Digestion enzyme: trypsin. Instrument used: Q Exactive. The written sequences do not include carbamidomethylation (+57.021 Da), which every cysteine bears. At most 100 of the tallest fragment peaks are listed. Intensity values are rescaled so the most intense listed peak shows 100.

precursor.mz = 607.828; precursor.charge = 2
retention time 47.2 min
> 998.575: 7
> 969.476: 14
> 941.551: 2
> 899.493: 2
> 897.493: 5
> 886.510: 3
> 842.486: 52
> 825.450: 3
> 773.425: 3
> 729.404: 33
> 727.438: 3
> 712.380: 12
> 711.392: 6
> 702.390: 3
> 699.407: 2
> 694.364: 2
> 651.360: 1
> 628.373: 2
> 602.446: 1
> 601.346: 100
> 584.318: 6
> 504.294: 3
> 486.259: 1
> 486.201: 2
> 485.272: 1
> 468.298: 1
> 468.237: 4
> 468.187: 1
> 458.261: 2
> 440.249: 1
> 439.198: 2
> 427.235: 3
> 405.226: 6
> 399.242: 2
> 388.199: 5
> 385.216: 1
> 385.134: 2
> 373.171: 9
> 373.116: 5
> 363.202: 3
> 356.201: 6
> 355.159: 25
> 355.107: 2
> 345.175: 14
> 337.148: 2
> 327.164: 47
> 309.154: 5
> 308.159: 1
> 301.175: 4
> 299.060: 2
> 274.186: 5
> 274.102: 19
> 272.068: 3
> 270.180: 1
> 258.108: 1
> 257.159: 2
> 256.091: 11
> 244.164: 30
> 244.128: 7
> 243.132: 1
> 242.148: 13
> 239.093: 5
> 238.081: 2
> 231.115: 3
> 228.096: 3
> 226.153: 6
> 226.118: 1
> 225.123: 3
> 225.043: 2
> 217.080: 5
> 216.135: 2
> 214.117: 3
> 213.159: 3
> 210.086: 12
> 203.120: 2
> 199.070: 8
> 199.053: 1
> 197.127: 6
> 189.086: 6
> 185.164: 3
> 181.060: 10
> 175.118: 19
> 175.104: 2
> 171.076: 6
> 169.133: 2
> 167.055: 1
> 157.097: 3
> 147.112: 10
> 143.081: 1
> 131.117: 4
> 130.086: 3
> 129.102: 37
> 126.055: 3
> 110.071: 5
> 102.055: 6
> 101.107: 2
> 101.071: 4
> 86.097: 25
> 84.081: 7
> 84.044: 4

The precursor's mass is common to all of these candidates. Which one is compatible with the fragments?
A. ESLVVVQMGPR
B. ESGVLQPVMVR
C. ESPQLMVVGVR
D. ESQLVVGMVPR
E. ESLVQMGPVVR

B, that is, ESGVLQPVMVR. Count of matched b and y ions: 3 for A, 13 for B, 4 for C, 3 for D and 4 for E.

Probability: 0.99
Fragment matches:
- y1 +R, 175.118
- y2 +V, 274.186
- y3 +M, 405.226
- y4 +V, 504.294
- y5 +P, 601.346
- y5++, 301.175
- y6 +Q, 729.404
- y7 +L, 842.486
- y8 +V, 941.551
- y9 +G, 998.575
- b2 +ES, 217.080
- b3 +G, 274.102
- b4 +V, 373.171
- y2-NH3, 257.159
- y3-NH3, 388.199
- y5-NH3, 584.318
- y6-NH3, 712.380
- b2-H2O, 199.070
- b3-H2O, 256.091
- b4-H2O, 355.159
- b5-H2O, 468.237
- a1, 102.055
- a2, 189.086
- a4, 345.175
- int GV-CO, 129.102
- int GV, 157.097
- int PV-CO, 169.133
- int VL-CO, 185.164
- int PV, 197.127
- int VM-CO, 203.120
- int VL, 213.159
- int QP, 226.118
- int VM, 231.115
- int LQ, 242.148
- int SGV, 244.128
- int GVL, 270.180
- int PVMV, 427.235
- Imm-E-H2O, 84.044
- Imm-L/I, 86.097
- Imm-Q, 101.071